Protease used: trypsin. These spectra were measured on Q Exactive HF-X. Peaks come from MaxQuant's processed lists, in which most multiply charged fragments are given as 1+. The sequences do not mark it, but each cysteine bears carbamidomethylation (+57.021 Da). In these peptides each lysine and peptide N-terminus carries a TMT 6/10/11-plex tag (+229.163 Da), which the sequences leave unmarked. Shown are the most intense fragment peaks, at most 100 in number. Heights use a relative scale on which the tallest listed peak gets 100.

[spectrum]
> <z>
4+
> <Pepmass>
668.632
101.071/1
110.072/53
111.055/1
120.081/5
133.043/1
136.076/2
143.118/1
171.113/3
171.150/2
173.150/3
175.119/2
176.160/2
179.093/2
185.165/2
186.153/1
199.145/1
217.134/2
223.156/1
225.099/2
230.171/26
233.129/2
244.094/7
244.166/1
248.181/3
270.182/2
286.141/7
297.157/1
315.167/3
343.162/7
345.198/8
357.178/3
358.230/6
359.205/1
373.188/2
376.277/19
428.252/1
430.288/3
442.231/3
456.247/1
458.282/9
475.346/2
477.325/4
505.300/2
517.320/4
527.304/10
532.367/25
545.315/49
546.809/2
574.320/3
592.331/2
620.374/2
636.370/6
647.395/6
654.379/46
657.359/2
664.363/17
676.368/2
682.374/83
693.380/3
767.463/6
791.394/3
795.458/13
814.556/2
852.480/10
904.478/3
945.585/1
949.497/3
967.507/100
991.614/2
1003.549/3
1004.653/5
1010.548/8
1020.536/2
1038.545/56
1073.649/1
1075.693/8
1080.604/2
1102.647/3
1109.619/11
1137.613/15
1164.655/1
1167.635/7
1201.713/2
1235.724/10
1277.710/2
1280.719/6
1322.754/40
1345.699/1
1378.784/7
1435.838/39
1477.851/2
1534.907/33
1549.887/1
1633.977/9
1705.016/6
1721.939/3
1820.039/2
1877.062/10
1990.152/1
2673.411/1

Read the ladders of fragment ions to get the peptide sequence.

For precursor m/z 668.632 and charge 4+: neutral mass 2670.499 Da.

y ladder from the C-terminus, baseline water + proton = 19.018:
y1 376.277: +357.259 = K(+229.16)
y2 475.346: +99.069 = V
y3 532.367: +57.021 = G
y4 647.395: +115.028 = D
y5 1004.653: +357.258 = K(+229.16)
y6 1075.693: +71.040 = A
y7 1235.724: +160.031 = C(+57.02)
y8 1322.754: +87.030 = S
y9 1435.838: +113.084 = L/I
y10 1534.907: +99.069 = V
y11 1633.977: +99.070 = V
y12 1705.016: +71.039 = A
y13 1820.039: +115.023 = D
y14 1877.062: +57.023 = G
y15 1990.152: +113.090 = L/I
Between the last y ion and the whole peptide (MH+): 681.35 = residues not identified by this step

b ions in order from the N-terminus, measured from a proton (1.007):
b1 345.198: +344.191 = D with the terminal +229.16
b2 458.282: +113.084 = L/I
b3 545.315: +87.033 = S
b4 682.374: +137.059 = H
b5 795.458: +113.084 = L/I
b6 852.480: +57.022 = G
b7 967.507: +115.027 = D
b8 1038.545: +71.038 = A
b9 1137.613: +99.068 = V

With a calculated mass of 2670.498 Da, DLSHIGDAVVISCAKDGVK is the matched peptide. The mass differences alone cannot distinguish L from I.

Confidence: almost certain
Peak annotations: 110.072 -> imm. H; 133.043 -> imm. C(cam); 143.118 -> int IG-CO; 171.113 -> int IG; 171.150 -> int VV-CO; 199.145 -> int VV; 225.099 -> int SH; 230.171 -> intact tag; 244.094 -> int GDA; 270.182 -> int AVV; 286.141 -> int IGD; 343.162 -> int GDAV; 345.198 -> b1; 357.178 -> int IGDA; 376.277 -> y1; 430.288 -> a2; 458.282 -> b2; 475.346 -> y2; 517.320 -> a3; 527.304 -> b3-H2O; 532.367 -> y3; 545.315 -> b3; 647.395 -> y4; 654.379 -> a4; 676.368 -> int SCAK; 682.374 -> b4; 767.463 -> a5; 795.458 -> b5; 852.480 -> b6; 949.497 -> b7-H2O; 967.507 -> b7; 1004.653 -> y5; 1010.548 -> a8; 1020.536 -> b8-H2O; 1038.545 -> b8; 1075.693 -> y6; 1109.619 -> a9; 1137.613 -> b9; 1235.724 -> y7; 1322.754 -> y8; 1435.838 -> y9; 1534.907 -> y10; 1633.977 -> y11; 1705.016 -> y12; 1820.039 -> y13; 1877.062 -> y14; 1990.152 -> y15